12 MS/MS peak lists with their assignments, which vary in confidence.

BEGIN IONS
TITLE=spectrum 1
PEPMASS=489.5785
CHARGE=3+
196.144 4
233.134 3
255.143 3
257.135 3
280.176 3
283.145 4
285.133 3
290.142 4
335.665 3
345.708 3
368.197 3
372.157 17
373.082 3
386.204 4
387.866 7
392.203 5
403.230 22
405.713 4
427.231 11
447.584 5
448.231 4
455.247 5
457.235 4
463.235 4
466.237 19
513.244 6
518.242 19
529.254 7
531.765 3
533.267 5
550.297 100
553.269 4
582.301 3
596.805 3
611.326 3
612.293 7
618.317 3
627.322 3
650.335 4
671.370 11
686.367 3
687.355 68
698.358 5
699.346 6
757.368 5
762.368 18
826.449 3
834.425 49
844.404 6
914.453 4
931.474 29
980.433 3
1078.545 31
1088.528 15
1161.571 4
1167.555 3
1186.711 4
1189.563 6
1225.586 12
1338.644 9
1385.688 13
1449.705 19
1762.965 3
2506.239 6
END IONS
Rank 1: QLM[Oxidation]FPFHFLDR
ID confidence: confident
Organism: Mus musculus
Peptide ends: one end was not made by the enzyme
Interpreted peaks: y4 = 550.297, y5 = 687.355, y6 = 834.425, y8 = 1078.545, y7 = 931.474, y3 = 403.230, b4-H2O = 518.242, y7^2 = 466.237, b6-H2O = 762.368, b3-NH3 = 372.157, y9 = 1225.586, y10 = 1338.644, int. FPFH = 529.254, int. HFLD = 513.244, y4-NH3 = 533.267, int. PFHFLD = 757.368, y7-H2O^2 = 457.235, y7-NH3 = 914.453, y3-NH3 = 386.204, y2 = 290.142, int. FH = 285.133, y5-NH3^2 = 335.665

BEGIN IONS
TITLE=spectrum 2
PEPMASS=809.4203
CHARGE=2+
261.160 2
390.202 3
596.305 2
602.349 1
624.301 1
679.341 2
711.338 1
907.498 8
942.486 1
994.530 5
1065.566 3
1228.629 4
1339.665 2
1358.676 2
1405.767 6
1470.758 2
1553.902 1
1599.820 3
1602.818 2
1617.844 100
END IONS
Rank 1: FLEYASPAHAVDAVK
ID confidence: confident
Organism: Mus musculus
Peptide ends: one end was not made by the enzyme
Interpreted peaks: y9 = 907.498, y10 = 994.530, y12 = 1228.629, y11 = 1065.566, b3 = 390.202, y13^2 = 679.341, y14 = 1470.758, b2 = 261.160, a5 = 596.305, y13-H2O = 1339.665, y6 = 602.349, b6 = 711.338, b5 = 624.301

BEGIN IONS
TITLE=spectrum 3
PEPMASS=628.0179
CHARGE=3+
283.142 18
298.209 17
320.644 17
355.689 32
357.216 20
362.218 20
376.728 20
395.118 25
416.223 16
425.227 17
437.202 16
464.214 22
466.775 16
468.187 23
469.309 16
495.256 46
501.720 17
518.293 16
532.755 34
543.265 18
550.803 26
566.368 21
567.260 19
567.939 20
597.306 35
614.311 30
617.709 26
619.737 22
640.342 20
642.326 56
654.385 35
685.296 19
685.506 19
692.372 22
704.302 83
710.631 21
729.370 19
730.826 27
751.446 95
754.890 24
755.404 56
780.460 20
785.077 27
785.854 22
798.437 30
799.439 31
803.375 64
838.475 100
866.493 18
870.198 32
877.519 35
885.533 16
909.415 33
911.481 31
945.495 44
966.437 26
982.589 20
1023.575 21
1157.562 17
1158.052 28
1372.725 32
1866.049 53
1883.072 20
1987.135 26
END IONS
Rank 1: PLSTGGTLAFVSPSLAVHK
ID confidence: likely
Interpreted peaks: y8 = 838.475, y7 = 751.446, b6-H2O = 495.256, b10 = 945.495, y6 = 654.385, b9 M+1 = 799.439, b7 = 614.311, b9 = 798.437

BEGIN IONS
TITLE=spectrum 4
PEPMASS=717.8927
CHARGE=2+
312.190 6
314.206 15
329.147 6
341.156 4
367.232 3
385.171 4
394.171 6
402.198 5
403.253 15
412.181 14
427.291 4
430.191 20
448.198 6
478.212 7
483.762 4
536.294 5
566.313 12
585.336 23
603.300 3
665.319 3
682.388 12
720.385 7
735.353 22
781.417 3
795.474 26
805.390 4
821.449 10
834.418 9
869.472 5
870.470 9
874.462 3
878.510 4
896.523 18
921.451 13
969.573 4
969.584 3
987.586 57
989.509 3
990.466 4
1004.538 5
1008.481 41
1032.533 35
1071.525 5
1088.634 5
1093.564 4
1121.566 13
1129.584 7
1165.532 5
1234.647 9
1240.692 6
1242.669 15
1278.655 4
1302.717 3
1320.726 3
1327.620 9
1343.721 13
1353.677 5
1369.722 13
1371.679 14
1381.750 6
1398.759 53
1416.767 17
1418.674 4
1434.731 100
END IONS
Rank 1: SILISSVASVHHAN
ID confidence: confident
Organism: Mus musculus
Peptide ends: one end was not made by the enzyme
Interpreted peaks: y10 = 1008.481, y7 = 735.353, b3 = 314.206, y11 = 1121.566, y9 = 921.451, y12 = 1234.647, y8 = 834.418, y4 = 478.212, y3 = 341.156, b4 = 427.291, y10-H2O = 990.466, b13 = 1302.717

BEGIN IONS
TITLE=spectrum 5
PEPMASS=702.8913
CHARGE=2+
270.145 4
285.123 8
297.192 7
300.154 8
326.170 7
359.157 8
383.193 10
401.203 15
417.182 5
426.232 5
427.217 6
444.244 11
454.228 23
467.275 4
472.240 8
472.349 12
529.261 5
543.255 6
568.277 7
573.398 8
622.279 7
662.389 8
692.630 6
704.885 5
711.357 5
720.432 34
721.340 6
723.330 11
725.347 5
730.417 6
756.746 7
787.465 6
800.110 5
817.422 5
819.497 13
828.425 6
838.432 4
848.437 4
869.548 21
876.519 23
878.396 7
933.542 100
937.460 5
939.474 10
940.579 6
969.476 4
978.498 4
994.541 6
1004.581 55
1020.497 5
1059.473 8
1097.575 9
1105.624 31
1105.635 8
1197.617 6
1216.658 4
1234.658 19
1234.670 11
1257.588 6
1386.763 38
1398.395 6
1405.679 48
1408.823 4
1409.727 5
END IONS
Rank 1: GLETAGGVM[Oxidation]TVLIK
ID confidence: possible
Also possible: GIETAGGVM[Oxidation]TVLIK (possible)
Interpreted peaks, assuming the first: y9 = 933.542, y10 = 1004.581, y6 = 720.432, y11 = 1105.624, y8 = 876.519, b5-H2O = 454.228, y9-CH4SO = 869.548, b4 = 401.203, y7 = 819.497, y4 = 472.349, y12 = 1234.670, a5 = 444.244, b4-H2O = 383.193, y5 = 573.398, int. ETAG = 359.157, b3 = 300.154, b5 = 472.240, b7-H2O = 568.277, y10-CH4SO = 940.579, b6 = 529.261, y12-H2O = 1216.658, y9^2 = 467.275

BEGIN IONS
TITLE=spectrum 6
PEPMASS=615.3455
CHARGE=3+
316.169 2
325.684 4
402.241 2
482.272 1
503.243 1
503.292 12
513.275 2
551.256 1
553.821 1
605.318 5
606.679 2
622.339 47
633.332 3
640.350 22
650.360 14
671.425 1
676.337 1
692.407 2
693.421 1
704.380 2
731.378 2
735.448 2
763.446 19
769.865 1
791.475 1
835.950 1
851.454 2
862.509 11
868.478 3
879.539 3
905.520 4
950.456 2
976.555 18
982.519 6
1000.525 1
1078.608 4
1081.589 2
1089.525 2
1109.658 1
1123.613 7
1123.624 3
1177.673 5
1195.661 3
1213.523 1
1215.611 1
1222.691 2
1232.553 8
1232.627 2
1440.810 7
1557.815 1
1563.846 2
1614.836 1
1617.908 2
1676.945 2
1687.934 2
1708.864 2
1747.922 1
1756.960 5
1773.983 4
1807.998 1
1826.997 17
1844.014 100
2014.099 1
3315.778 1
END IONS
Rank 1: unassigned

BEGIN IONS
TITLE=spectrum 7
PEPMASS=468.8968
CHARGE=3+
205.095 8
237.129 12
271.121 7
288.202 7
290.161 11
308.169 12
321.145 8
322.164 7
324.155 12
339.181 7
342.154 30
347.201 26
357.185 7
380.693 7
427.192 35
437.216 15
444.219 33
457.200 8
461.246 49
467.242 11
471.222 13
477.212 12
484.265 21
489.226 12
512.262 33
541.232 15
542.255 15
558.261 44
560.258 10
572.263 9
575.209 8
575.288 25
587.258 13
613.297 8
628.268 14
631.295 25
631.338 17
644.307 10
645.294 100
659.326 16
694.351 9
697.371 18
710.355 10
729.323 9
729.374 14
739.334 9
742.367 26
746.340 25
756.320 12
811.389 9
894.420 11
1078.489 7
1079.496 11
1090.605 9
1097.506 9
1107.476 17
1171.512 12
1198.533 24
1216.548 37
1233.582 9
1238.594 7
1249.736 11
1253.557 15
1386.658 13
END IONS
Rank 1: AVHGFFTSN[Ammonia-loss]NATR
ID confidence: unlikely
Also possible: AVHGFFTSNN[Ammonia-loss]ATR (unlikely)
Interpreted peaks, assuming the first: y6 = 645.294, y4 = 461.246, y5 = 558.261, y11-H2O = 1216.548, b5 = 512.262, y4-NH3 = 444.219, int. HGF = 342.154, y3 = 347.201, b7-H2O = 742.367, y7 = 746.340, a5 = 484.265, a6 = 631.338, b6 = 659.326, y5-NH3 = 541.232, y6-NH3 = 628.268, int. HGFF = 489.226, b3 = 308.169, y10-H2O = 1079.496, b3-H2O = 290.161, y7-NH3 = 729.323, y10 = 1097.506, int. GF = 205.095, y5-NH3^2 = 271.121, b7^2 = 380.693

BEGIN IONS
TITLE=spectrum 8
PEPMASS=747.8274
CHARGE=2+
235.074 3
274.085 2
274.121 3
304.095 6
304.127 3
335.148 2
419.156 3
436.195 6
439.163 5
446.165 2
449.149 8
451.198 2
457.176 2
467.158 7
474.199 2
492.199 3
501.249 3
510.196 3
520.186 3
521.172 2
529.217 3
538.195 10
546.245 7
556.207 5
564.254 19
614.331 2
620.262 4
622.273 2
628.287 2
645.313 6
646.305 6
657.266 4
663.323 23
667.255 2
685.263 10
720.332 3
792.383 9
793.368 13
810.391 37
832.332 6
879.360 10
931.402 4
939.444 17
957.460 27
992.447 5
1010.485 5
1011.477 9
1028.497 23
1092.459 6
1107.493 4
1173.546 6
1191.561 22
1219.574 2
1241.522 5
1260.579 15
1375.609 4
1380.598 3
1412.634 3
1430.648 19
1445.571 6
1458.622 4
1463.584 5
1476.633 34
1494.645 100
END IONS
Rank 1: M[Oxidation]SS[Dehydrated]YAFFVQTC[Carbamidomethyl]R
ID confidence: probable
Interpreted peaks: precursor = 1494.645, y6 = 810.391, y7 = 957.460, y8 = 1028.497, y5 = 663.323, y9 = 1191.561, y4 = 564.254, y7-H2O = 939.444, y10 = 1260.579, y6-NH3 = 793.368, b6 = 685.263, b5 = 538.195, y6-H2O = 792.383, y8-NH3 = 1011.477, b4-H2O = 449.149, b4 = 467.158, y4-H2O = 546.245, y3 = 436.195, b3 = 304.095, y9-H2O = 1173.546, y5-H2O = 645.313, b7 = 832.332, y8-H2O = 1010.485, a4 = 439.163, a6 = 657.266, b8 = 931.402, int. S[Dehydrated]YA = 304.127, b2 = 235.074, b5-H2O = 520.186, b6-H2O = 667.255, b5-CH4SO = 474.199, y2 = 335.148, int. S[Dehydrated]YAF = 451.198

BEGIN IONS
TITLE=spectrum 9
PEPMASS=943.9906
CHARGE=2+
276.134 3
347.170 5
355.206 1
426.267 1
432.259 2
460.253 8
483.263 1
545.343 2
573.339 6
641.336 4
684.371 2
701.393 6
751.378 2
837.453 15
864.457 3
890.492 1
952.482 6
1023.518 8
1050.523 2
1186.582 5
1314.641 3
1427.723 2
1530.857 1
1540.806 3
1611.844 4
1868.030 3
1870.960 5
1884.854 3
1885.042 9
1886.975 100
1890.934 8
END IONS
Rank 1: FQALLQYADPVSAQHAK
ID confidence: confident
Organism: Mus musculus
Peptide ends: one end was not made by the enzyme
Interpreted peaks: precursor = 1886.975, y8 = 837.453, y10 = 1023.518, b4 = 460.253, y9 = 952.482, b5 = 573.339, b6 = 701.393, y11 = 1186.582, b3 = 347.170, y6 = 641.336, y15 = 1611.844, y12 = 1314.641, y14 = 1540.806, b7 = 864.457, b2 = 276.134, b9 = 1050.523, a5 = 545.343, a4 = 432.259, b6-NH3 = 684.371, y13 = 1427.723, y4 = 483.263, y3 = 355.206, int. QALL = 426.267

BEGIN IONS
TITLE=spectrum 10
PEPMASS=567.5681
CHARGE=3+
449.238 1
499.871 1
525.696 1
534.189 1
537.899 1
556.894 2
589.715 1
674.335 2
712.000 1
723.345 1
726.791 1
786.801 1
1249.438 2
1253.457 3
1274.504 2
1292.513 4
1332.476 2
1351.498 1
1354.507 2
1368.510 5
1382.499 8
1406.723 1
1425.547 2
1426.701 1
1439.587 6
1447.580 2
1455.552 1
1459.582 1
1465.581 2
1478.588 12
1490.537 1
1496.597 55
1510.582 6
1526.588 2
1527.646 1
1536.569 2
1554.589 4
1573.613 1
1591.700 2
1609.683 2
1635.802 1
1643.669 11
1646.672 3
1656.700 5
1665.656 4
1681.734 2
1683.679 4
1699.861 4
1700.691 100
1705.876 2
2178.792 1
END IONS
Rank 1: GFGFVC[Carbamidomethyl]FSSPEEATK and a calcium ion in place of two protons (+37.947 Da), position not fixed by the fragments
ID confidence: probable
Interpreted peaks: precursor = 1700.691, y13 = 1496.597, y13-H2O = 1478.588, y14 = 1643.669, b12 = 1382.499, y12 = 1439.587, y11 = 1292.513, b14 = 1554.589, b11 = 1253.457, b14-H2O = 1536.569, a14 = 1526.588, a12 = 1354.507, y11-H2O = 1274.504

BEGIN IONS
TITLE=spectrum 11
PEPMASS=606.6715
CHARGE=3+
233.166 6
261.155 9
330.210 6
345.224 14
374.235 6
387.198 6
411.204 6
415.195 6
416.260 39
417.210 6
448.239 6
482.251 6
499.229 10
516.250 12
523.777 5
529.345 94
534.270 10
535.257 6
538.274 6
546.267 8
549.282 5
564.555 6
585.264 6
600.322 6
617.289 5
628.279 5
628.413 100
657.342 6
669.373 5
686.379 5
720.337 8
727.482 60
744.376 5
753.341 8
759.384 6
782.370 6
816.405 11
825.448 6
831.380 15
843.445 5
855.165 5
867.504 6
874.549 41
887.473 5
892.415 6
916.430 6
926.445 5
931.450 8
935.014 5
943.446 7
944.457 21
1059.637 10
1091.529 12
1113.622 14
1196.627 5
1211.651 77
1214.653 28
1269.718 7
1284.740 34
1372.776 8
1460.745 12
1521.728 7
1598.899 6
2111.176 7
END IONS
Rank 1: IFWSPQGQFVVLAGLR
ID confidence: confident
Organism: Mus musculus
Peptide ends: one end was not made by the enzyme
Interpreted peaks: y6 = 628.413, y5 = 529.345, y7 = 727.482, y8 = 874.549, y4 = 416.260, y12 = 1284.740, b8 = 944.457, y3 = 345.224, b9 = 1091.529, b7 = 816.405, b4 = 534.270, int. WSPQ = 499.229, y10 = 1059.637, b6 = 759.384, a2 = 233.166, b8-H2O = 926.445

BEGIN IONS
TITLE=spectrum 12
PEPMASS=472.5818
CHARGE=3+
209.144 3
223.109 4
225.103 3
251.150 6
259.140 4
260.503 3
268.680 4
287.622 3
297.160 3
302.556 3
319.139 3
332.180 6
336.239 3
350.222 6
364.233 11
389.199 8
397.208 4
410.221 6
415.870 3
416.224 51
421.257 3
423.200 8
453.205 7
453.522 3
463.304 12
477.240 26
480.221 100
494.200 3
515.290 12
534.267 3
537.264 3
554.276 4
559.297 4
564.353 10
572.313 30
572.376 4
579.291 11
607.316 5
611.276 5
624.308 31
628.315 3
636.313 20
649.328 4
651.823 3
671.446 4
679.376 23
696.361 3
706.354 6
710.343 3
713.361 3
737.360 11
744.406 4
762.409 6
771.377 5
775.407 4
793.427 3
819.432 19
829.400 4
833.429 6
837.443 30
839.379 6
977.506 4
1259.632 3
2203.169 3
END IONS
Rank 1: LLHVTDTGVGM[Oxidation]TR
ID confidence: confident
Organism: Mus musculus
Peptide ends: one end was not made by the enzyme
Interpreted peaks: y4 = 480.221, y4-CH4SO = 416.224, b8 = 837.443, y6-CH4SO = 572.313, b6 = 679.376, y6 = 636.313, b8-H2O = 819.432, b4 = 463.304, y5-CH4SO = 515.290, y7 = 737.360, y5 = 579.291, b3 = 364.233, b5 = 564.353, y3 = 423.200, int. HVTD = 453.205, b7-H2O = 762.409, int. LH = 251.150, b8-H2O^2 = 410.221, y2-NH3 = 259.140, y12^2 = 651.823, a3 = 336.239

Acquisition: Sample source (organism): Mus musculus. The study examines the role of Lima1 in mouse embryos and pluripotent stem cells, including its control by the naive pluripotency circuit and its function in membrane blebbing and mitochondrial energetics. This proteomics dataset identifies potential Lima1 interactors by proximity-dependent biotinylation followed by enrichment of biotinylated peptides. The sample was digested using trypsin. Measured on timsTOF Pro. The software merged each recognised isotope cluster into one peak at charge 1.